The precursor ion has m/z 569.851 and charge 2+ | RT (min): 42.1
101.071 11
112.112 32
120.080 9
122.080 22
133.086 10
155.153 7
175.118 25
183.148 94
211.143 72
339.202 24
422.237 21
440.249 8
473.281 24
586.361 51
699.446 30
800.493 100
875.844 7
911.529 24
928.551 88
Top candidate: [Delta:H(2)C(2)]-IAQTLLNLAR, likely, 80%
What each peak is:
175.12,y1
473.28,y4
586.36,y5
699.45,y6
800.49,y7
928.55,y8
211.14,b2
339.20,b3
440.25,b4
911.53,y8-17
422.24,b4-18
112.11,a1
183.15,a2
101.07,immonium Q

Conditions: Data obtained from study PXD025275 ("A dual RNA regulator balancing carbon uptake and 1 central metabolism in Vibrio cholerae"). The sample is from Vibrio cholerae O1 biovar El Tor str. N16961. Enzyme: trypsin. Tandem mass spectra were obtained on Q Exactive Plus by means of HCD fragmentation.